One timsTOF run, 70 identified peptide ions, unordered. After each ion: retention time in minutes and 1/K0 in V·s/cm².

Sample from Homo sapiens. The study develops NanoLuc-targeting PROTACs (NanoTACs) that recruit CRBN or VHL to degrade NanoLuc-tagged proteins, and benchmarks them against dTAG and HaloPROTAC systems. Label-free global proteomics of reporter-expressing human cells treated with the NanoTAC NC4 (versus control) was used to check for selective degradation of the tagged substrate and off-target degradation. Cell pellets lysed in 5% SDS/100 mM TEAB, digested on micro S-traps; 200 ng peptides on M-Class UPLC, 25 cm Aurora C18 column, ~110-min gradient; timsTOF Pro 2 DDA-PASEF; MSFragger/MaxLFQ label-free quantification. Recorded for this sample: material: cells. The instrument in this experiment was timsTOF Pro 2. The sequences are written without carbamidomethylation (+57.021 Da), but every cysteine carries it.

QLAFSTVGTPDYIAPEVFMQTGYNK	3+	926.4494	106.5	1.118
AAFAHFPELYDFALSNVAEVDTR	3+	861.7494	108.1	0.986
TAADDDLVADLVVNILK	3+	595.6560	117.7	0.863
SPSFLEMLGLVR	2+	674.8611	112.2	0.926
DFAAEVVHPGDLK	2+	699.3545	70.7	1.001
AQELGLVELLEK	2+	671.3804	97.9	0.955
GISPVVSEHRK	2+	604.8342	12.7	0.900
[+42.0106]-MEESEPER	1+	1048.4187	44.1	1.414
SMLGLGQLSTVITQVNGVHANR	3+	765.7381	99.2	0.990
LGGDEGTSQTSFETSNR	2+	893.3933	46.9	1.032
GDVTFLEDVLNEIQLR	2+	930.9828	116.5	1.096
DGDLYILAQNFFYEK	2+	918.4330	111.2	1.102
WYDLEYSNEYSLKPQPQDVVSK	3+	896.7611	88.0	0.985
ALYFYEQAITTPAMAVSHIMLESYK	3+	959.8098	112.3	1.016
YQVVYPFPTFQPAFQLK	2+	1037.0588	108.0	1.167
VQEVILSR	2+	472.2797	47.1	0.807
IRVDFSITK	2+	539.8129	62.0	0.846
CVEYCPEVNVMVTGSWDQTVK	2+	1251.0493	95.7	1.268
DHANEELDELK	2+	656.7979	46.3	0.927
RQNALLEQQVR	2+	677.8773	39.6	0.945
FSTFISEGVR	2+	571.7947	69.3	0.854
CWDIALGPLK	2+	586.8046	91.8	0.900
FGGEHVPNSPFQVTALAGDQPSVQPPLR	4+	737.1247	93.9	0.959
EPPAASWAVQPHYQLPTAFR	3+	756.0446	91.2	0.947
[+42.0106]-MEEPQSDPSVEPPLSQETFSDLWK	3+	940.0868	110.9	0.967
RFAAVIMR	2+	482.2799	48.0	0.827
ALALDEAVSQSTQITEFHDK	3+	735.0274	86.4	0.965
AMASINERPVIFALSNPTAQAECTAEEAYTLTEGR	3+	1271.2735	107.3	1.194
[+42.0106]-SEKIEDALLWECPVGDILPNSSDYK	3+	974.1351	118.2	1.092
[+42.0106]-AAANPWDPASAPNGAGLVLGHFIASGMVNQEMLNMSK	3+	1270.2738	115.5	1.142
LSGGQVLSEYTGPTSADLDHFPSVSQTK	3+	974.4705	92.1	1.024
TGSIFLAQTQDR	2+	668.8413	60.2	0.930
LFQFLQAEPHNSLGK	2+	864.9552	80.9	1.115
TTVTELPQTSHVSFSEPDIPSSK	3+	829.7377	79.3	0.928
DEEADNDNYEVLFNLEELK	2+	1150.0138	107.4	1.224
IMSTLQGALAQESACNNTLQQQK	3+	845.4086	80.3	0.990
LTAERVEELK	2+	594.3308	43.4	0.933
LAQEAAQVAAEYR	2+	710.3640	42.1	0.967
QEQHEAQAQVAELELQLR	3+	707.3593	77.2	0.945
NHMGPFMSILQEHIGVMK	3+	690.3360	95.1	0.906
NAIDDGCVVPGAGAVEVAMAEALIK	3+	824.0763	112.2	1.072
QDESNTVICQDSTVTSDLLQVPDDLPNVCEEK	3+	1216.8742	105.0	1.108
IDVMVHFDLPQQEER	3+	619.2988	87.6	0.806
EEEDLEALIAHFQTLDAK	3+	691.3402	106.1	0.965
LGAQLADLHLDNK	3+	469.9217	67.7	0.757
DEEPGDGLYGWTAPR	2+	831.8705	84.6	1.027
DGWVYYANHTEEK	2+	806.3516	56.5	1.065
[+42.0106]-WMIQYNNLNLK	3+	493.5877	80.9	0.783
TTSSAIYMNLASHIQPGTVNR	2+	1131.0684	83.7	1.342
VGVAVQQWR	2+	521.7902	55.3	0.833
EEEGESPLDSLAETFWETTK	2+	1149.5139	112.2	1.222
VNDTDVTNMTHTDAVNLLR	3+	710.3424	81.6	0.876
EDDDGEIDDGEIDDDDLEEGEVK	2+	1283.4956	80.7	1.238
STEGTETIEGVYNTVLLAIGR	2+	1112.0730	113.8	1.206
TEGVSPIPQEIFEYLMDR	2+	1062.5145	115.3	1.182
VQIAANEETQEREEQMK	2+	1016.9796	45.0	1.188
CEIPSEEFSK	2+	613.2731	53.8	0.882
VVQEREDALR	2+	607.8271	32.8	0.897
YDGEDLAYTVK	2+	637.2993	61.4	0.912
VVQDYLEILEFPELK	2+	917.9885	110.7	1.183
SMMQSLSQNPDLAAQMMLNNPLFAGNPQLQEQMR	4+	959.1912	112.4	1.072
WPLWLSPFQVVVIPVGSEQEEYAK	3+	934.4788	117.6	1.136
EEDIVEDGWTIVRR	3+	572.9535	85.1	0.835
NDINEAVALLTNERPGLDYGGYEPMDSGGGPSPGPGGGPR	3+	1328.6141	103.0	1.135
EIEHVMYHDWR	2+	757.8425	52.9	1.010
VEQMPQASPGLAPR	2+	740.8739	56.1	0.984
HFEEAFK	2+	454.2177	36.9	0.833
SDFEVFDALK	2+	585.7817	92.0	0.881
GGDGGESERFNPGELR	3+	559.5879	51.5	0.798
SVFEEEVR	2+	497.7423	50.1	0.823